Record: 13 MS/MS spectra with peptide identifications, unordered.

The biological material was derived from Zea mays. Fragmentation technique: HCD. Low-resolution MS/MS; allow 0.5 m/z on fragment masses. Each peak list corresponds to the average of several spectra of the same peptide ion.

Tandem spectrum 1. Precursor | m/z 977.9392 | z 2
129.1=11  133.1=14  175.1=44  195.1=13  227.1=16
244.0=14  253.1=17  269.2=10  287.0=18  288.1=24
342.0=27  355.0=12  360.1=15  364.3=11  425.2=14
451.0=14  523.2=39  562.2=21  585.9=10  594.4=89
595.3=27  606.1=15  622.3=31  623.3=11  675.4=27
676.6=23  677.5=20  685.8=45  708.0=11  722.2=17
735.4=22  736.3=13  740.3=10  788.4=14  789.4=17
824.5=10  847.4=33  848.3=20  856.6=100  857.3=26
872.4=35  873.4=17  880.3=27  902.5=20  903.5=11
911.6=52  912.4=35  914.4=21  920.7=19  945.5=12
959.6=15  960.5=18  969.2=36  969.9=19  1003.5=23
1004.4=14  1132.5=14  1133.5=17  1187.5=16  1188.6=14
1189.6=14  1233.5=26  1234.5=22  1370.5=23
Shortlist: {"DQPEDHTEMHLVYANR": 0.99}
Mods: none
Ions assigned:
m/z 175.1: y1
m/z 227.1: b2-NH3
m/z 244.0: b2
m/z 360.1: y3
m/z 523.2: y4
m/z 622.3: y5
m/z 623.3: y5 isotope
m/z 685.8: y11^2+
m/z 722.2: b6
m/z 735.4: y6
m/z 736.3: y6 isotope
m/z 847.4: y14-H2O^2+
m/z 856.6: y14^2+
m/z 872.4: y7
m/z 873.4: y7 isotope
m/z 911.6: y15-H2O^2+
m/z 920.7: y15^2+
m/z 969.2: precursor-H2O^2+
m/z 1003.5: y8
m/z 1004.4: y8 isotope
m/z 1132.5: y9
m/z 1233.5: y10
m/z 1234.5: y10 isotope
m/z 1370.5: y11

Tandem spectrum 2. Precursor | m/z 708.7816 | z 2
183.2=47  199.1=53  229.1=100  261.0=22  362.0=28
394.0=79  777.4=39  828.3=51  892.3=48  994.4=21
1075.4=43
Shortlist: {"DYDMDM(ox)PNPFR": 0.90}
Mods: oxidation on M6
Ions assigned:
m/z 261.0: b2-H2O
m/z 394.0: b3
m/z 777.4: y6
m/z 892.3: y7

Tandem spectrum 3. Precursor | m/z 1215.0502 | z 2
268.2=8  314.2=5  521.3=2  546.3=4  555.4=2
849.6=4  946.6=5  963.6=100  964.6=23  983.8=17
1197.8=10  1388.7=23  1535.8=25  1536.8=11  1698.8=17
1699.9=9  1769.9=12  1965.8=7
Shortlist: {"DSSSSPVAYFYFDPYSRPSEK": 0.90}
Mods: none
Ions assigned:
m/z 521.3: b10^2+
m/z 849.6: y7-NH3
m/z 946.6: y8-NH3
m/z 963.6: y8
m/z 964.6: y8 isotope
m/z 983.8: y16^2+
m/z 1388.7: y11
m/z 1535.8: y12
m/z 1536.8: y12 isotope
m/z 1698.8: y13
m/z 1699.9: y13 isotope
m/z 1769.9: y14
m/z 1965.8: y16

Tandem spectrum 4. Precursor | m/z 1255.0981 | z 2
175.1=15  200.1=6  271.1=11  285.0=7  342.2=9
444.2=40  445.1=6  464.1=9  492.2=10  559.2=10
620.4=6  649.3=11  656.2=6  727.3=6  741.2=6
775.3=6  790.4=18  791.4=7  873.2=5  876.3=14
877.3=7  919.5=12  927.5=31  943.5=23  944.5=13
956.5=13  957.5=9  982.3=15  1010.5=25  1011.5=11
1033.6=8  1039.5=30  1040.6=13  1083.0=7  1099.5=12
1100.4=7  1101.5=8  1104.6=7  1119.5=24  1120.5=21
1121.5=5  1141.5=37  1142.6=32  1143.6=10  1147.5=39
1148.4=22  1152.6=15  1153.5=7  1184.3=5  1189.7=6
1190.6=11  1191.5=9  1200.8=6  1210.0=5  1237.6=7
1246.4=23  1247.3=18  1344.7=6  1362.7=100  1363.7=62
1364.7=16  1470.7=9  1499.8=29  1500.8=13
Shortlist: {"AAQAAQDGC(cam)HHPIIYTSEDVVAR": 0.99}
Mods: carbamidomethylation on C9
Ions assigned:
m/z 175.1: y1
m/z 271.1: b3
m/z 342.2: b4
m/z 444.2: y4
m/z 445.1: y4 isotope
m/z 559.2: y5
m/z 656.2: b7
m/z 775.3: y7
m/z 873.2: b9
m/z 876.3: y8
m/z 877.3: y8 isotope
m/z 927.5: y16^2+
m/z 982.3: a10
m/z 1010.5: b10
m/z 1011.5: b10 isotope
m/z 1033.6: b19^2+
m/z 1039.5: y9
m/z 1040.6: y9 isotope
m/z 1083.0: b20^2+
m/z 1119.5: a11
m/z 1147.5: b11
m/z 1148.4: b11 isotope
m/z 1152.6: y10
m/z 1153.5: y10 isotope
m/z 1184.3: y21^2+
m/z 1246.4: precursor-H2O^2+
m/z 1344.7: y12-H2O
m/z 1362.7: y12
m/z 1363.7: y12 isotope
m/z 1470.7: b14
m/z 1499.8: y13
m/z 1500.8: y13 isotope

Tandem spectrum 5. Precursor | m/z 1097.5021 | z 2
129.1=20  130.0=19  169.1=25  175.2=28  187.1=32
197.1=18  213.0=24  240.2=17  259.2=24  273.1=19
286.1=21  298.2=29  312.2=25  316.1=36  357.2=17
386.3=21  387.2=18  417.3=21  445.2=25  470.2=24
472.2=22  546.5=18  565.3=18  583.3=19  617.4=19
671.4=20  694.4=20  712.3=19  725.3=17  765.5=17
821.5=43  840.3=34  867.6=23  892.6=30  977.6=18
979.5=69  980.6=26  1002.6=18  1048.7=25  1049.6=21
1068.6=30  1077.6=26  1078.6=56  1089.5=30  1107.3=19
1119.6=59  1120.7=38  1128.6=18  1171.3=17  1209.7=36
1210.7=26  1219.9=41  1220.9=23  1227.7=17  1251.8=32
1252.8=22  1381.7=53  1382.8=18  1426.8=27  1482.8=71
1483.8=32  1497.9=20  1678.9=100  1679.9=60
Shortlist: {"DAEEAPVTGDMVSAGFAELER": 0.99}
Mods: none
Ions assigned:
m/z 169.1: b2-H2O
m/z 175.2: y1
m/z 187.1: b2
m/z 286.1: y2-H2O
m/z 298.2: b3-H2O
m/z 316.1: b3
m/z 417.3: y3
m/z 445.2: b4
m/z 546.5: y4
m/z 617.4: y5
m/z 694.4: b7-H2O
m/z 712.3: b7
m/z 821.5: y7
m/z 840.3: y16^2+
m/z 892.6: y8
m/z 979.5: y9
m/z 980.6: y9 isotope
m/z 1078.6: y10
m/z 1089.5: precursor-NH3^2+
m/z 1209.7: y11
m/z 1210.7: y11 isotope
m/z 1381.7: y13
m/z 1382.8: y13 isotope
m/z 1482.8: y14
m/z 1483.8: y14 isotope
m/z 1678.9: y16
m/z 1679.9: y16 isotope

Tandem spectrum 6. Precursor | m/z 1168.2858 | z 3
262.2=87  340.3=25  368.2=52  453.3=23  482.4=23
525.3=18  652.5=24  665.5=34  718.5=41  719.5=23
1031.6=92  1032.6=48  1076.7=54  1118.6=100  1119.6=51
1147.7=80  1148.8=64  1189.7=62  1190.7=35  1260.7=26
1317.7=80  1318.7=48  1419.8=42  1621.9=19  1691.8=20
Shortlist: {"APEILKPDVIAPGVNILAAW(ox)TGAASPTDLDIDSR": 0.90}
Mods: oxidation on W20
Ions assigned:
m/z 262.2: y2
m/z 482.4: b9^2+
m/z 652.5: b6
m/z 718.5: y6
m/z 719.5: y6 isotope
m/z 1031.6: y9
m/z 1032.6: y9 isotope
m/z 1076.7: b10
m/z 1118.6: y10
m/z 1119.6: y10 isotope
m/z 1147.7: b11
m/z 1148.8: b11 isotope
m/z 1189.7: y11
m/z 1190.7: y11 isotope
m/z 1260.7: y12
m/z 1317.7: y13
m/z 1318.7: y13 isotope
m/z 1691.8: y16

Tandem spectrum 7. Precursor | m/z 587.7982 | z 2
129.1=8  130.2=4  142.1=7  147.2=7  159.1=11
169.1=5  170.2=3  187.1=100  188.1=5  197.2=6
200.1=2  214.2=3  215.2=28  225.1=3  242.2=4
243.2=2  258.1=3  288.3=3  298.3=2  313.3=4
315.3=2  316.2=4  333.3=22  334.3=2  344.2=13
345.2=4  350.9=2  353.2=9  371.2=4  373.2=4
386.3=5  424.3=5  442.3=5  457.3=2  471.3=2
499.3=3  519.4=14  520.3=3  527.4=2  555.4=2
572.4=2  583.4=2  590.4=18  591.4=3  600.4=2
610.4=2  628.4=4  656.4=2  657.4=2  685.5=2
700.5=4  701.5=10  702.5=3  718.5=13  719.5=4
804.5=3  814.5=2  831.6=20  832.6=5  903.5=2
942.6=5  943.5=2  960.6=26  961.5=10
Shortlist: {"DVELQAWWK": 0.99}
Mods: none
Ions assigned:
m/z 129.1: y1-H2O
m/z 147.2: y1
m/z 159.1: immonium W
m/z 187.1: a2
m/z 197.2: b2-H2O
m/z 215.2: b2
m/z 315.3: y2-H2O
m/z 333.3: y2
m/z 344.2: b3
m/z 457.3: b4
m/z 519.4: y3
m/z 520.3: y3 isotope
m/z 590.4: y4
m/z 591.4: y4 isotope
m/z 628.4: a6
m/z 656.4: b6
m/z 701.5: y5-NH3
m/z 702.5: y5-NH3 isotope
m/z 718.5: y5
m/z 719.5: y5 isotope
m/z 831.6: y6
m/z 832.6: y6 isotope
m/z 942.6: y7-H2O
m/z 960.6: y7
m/z 961.5: y7 isotope

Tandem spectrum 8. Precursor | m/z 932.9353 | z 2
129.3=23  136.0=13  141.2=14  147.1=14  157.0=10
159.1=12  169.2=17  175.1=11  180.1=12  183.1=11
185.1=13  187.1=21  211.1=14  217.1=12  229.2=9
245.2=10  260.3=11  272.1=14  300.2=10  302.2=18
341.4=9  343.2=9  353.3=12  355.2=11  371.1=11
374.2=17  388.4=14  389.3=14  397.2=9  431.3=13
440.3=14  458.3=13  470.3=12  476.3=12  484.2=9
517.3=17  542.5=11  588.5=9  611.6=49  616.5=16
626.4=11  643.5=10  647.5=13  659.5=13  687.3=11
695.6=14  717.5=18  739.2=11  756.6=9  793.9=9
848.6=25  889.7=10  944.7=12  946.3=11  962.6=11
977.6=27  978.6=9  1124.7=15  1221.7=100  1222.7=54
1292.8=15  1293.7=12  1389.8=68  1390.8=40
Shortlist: {"ADDSSPAPFEMTVEGALK": 0.99}
Mods: none
Ions assigned:
m/z 129.3: y1-H2O
m/z 147.1: y1
m/z 159.1: a2
m/z 169.2: b2-H2O
m/z 187.1: b2
m/z 260.3: y2
m/z 302.2: b3
m/z 371.1: b4-H2O
m/z 388.4: y4
m/z 458.3: b5-H2O
m/z 476.3: b5
m/z 517.3: y5
m/z 611.6: y11^2+
m/z 616.5: y6
m/z 626.4: b7-H2O
m/z 695.6: y13^2+
m/z 717.5: y7
m/z 739.2: y14^2+
m/z 848.6: y8
m/z 977.6: y9
m/z 978.6: y9 isotope
m/z 1124.7: y10
m/z 1221.7: y11
m/z 1222.7: y11 isotope
m/z 1292.8: y12
m/z 1293.7: y12 isotope
m/z 1389.8: y13
m/z 1390.8: y13 isotope

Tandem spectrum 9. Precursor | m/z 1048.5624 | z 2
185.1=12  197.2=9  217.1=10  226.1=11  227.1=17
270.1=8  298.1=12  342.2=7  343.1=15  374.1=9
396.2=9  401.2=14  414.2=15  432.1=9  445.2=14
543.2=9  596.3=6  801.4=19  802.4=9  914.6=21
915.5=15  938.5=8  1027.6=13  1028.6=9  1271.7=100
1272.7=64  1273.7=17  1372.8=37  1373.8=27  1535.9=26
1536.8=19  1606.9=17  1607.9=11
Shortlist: {"EAAFAAYTPFLLSLAAGNLR": 0.90}
Mods: none
Ions assigned:
m/z 270.1: y2-H2O
m/z 401.2: b4-H2O
m/z 543.2: b6-H2O
m/z 801.4: y8
m/z 802.4: y8 isotope
m/z 914.6: y9
m/z 915.5: y9 isotope
m/z 1027.6: y10
m/z 1028.6: y10 isotope
m/z 1271.7: y12
m/z 1272.7: y12 isotope
m/z 1372.8: y13
m/z 1373.8: y13 isotope
m/z 1535.9: y14
m/z 1536.8: y14 isotope
m/z 1606.9: y15
m/z 1607.9: y15 isotope

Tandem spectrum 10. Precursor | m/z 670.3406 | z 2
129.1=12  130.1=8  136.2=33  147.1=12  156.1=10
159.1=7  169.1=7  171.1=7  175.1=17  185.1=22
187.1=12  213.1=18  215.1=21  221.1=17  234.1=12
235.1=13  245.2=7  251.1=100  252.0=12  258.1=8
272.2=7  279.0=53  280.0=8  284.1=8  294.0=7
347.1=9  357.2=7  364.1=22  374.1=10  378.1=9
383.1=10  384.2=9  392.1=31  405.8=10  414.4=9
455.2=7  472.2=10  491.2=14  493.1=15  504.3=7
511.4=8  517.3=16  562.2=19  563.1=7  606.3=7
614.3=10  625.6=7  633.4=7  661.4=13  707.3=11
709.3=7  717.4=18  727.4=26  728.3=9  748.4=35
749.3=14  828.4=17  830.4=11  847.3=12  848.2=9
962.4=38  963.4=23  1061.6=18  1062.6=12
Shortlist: {"DYVDVSVAVGTSK": 0.99}
Mods: none
Ions assigned:
m/z 129.1: y1-H2O
m/z 136.2: immonium Y
m/z 147.1: y1
m/z 234.1: y2
m/z 251.1: a2
m/z 279.0: b2
m/z 374.1: y4-H2O
m/z 378.1: b3
m/z 392.1: y4
m/z 491.2: y5
m/z 493.1: b4
m/z 562.2: y6
m/z 563.1: y6 isotope
m/z 661.4: y7
m/z 748.4: y8
m/z 749.3: y8 isotope
m/z 830.4: y9-NH3
m/z 847.3: y9
m/z 962.4: y10
m/z 963.4: y10 isotope
m/z 1061.6: y11
m/z 1062.6: y11 isotope

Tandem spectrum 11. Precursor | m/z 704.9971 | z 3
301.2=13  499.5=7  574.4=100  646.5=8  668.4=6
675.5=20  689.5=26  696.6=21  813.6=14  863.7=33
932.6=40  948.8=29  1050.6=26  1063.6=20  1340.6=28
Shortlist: {"AQTSTERFEMWGDGLQTR": 0.90}
Mods: none
Ions assigned:
m/z 301.2: b3
m/z 574.4: y5
m/z 675.5: b11-H2O^2+ or y17-H2O^3+
m/z 689.5: y6
m/z 863.7: y14^2+
m/z 932.6: y8
m/z 948.8: y16-H2O^2+
m/z 1050.6: b9
m/z 1063.6: y9

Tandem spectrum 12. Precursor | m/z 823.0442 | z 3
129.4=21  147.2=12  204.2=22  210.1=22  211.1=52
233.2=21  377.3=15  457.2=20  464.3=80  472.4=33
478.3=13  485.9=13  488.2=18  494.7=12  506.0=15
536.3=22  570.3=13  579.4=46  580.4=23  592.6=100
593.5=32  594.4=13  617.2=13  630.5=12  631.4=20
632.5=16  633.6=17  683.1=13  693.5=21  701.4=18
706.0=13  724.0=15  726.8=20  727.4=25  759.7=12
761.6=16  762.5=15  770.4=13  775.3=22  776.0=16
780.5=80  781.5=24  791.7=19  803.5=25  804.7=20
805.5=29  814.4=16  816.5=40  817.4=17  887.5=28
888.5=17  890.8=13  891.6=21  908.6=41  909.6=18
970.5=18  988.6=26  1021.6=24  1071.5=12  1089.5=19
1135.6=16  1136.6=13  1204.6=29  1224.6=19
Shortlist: {"EREQSADATTDQNLQSNTTTEK": 0.99}
Mods: none
Ions assigned:
m/z 147.2: y1
m/z 377.3: y3
m/z 478.3: y4
m/z 579.4: y5
m/z 580.4: y5 isotope
m/z 630.5: b5
m/z 693.5: y6
m/z 701.4: b6
m/z 724.0: b13^2+
m/z 780.5: y7
m/z 781.5: y7 isotope
m/z 816.5: b7
m/z 817.4: b7 isotope
m/z 887.5: b8
m/z 888.5: b8 isotope
m/z 908.6: y8
m/z 909.6: y8 isotope
m/z 970.5: b9-H2O
m/z 988.6: b9
m/z 1021.6: y9
m/z 1089.5: b10
m/z 1135.6: y10
m/z 1136.6: y10 isotope
m/z 1204.6: b11

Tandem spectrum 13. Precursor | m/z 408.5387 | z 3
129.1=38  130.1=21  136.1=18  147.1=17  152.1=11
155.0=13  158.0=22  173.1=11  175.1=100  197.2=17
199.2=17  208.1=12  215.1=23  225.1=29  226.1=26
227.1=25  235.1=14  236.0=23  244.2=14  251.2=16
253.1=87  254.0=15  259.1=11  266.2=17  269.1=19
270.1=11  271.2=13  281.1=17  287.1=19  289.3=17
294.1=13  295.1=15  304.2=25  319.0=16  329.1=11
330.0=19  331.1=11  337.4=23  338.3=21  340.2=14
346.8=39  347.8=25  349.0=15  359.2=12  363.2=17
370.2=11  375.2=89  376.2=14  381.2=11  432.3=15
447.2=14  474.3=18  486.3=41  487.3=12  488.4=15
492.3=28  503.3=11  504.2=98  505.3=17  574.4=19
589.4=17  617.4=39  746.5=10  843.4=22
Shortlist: {"DHKPELEAER": 0.99}
Mods: none
Ions assigned:
m/z 158.0: y1-NH3
m/z 175.1: y1
m/z 225.1: a2
m/z 235.1: b2-H2O
m/z 253.1: b2
m/z 287.1: y2-NH3
m/z 304.2: y2 or b5^2+
m/z 375.2: y3
m/z 376.2: y3 isotope
m/z 381.2: b3
m/z 486.3: y8^2+
m/z 504.2: y4
m/z 505.3: y4 isotope
m/z 617.4: y5
m/z 843.4: y7